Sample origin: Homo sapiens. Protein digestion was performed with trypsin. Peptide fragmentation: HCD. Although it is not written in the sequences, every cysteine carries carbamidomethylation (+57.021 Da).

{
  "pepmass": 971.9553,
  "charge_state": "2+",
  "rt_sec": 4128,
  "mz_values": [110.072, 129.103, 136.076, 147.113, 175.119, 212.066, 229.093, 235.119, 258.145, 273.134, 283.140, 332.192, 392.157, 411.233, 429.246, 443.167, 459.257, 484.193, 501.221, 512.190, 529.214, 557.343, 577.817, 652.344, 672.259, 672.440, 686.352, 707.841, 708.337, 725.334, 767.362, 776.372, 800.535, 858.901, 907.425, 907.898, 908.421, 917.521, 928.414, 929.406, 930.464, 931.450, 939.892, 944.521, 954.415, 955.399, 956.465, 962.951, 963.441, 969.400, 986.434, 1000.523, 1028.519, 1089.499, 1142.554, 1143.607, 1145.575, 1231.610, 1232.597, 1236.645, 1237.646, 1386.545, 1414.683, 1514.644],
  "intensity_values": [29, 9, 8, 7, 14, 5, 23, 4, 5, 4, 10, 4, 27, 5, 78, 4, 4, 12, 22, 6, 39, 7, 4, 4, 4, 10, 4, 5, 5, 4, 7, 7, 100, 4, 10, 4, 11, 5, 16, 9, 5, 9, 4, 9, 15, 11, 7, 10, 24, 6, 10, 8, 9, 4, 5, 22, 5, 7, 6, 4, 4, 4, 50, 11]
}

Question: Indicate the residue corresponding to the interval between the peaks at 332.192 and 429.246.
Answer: Here the gap is 97.054, a match for proline (P) with its residue mass of 97.053.

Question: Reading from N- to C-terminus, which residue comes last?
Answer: Lysine (K)

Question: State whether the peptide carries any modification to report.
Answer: Modifications to report: none.

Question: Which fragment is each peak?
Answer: [(147.113, "y1 +K"), (332.192, "y3 +GQ"), (429.246, "y4 +P"), (557.343, "y5 +K"), (1414.683, "y12"), (707.841, "y12++"), (776.372, "y13++ +H"), (229.093, "b2 +NN"), (392.157, "b3 +Y"), (529.214, "b4 +H"), (725.334, "b6 +PV"), (969.400, "b8 +ED"), (1386.545, "b11 +ACW"), (1514.644, "b12 +K"), (129.103, "y1-H2O"), (258.145, "y2-NH3"), (411.233, "y4-H2O"), (767.362, "y13-H2O++"), (212.066, "b2-NH3"), (512.190, "b4-NH3"), (501.221, "a4"), (962.951, "precursor-H2O++"), (963.441, "precursor-NH3++"), (235.119, "int HP"), (283.140, "int PGQ"), (110.072, "Imm-H"), (136.076, "Imm-Y"), (708.337, "y12++ isotope")]

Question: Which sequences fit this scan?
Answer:
1. NNYHPVEDACWKPGQK (confidence 90%)

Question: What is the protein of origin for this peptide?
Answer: DNA ligase 1 (LIG1, P18858), residues 271 to 286.